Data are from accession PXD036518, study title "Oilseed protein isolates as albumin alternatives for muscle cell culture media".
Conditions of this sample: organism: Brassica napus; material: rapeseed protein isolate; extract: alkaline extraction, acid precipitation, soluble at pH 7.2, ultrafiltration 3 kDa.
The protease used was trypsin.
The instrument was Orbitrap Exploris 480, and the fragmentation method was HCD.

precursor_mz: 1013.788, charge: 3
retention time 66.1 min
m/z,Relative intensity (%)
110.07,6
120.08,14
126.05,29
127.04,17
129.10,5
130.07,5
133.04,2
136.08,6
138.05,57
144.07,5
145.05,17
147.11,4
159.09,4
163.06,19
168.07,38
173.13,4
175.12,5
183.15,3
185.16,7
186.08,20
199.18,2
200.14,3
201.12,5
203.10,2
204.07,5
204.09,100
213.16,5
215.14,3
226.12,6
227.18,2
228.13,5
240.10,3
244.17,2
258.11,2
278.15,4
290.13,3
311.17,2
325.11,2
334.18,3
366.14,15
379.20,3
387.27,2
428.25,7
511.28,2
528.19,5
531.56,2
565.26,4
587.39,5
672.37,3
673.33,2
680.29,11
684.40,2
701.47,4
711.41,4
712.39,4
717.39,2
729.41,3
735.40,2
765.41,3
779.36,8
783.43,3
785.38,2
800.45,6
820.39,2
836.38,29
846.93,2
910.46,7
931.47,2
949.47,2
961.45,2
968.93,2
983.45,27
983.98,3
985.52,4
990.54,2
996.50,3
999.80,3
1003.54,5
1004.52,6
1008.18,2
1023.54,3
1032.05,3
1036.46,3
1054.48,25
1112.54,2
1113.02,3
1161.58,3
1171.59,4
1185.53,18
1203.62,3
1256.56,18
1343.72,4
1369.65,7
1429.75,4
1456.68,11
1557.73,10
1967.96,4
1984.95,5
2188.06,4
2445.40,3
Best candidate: SLN[+1054.3700]LTSLAMAFGVDEGTMK
Conf.: 90%
Alternatives: none found
Molecular formula: C125H207N23O59S2
Neutral mass: 3038.342 Da
Order not fixed by the main ion series: N3-L4, E15-G16
Peak annotations:
- immonium F, 120.08
- y_1-H2O, 129.10
- HexNAc fragment, 138.05
- HexNAc fragment, 144.07
- y_1, 147.11
- HexNAc-2H2O, 168.07
- a_2, 173.13
- HexNAc-H2O, 186.08
- int(LN-CO), 200.14
- b_2, 201.12
- HexNAc, 204.09
- int(LT), 215.14
- int(LN), 228.13
- y_2, 278.15
- HexHexNAc, 366.14
- y_3, 379.20
- b_4, 428.25
- b_5-H2O, 511.28
- Hex2HexNAc, 528.19
- y_5, 565.26
- y_6, 680.29
- b_7-H2O, 711.41
- b_7-NH3, 712.39
- b_7, 729.41
- y_7, 779.36
- b_8-NH3, 783.43
- b_8, 800.45
- y_8, 836.38
- y_18++, 949.47
- y_9, 983.45
- y_10, 1054.48
- y_11, 1185.53
- y_12, 1256.56
- y_13, 1369.65
- y_14, 1456.68
- y_15, 1557.73
- Y0, 1984.95
- Y1, 2188.06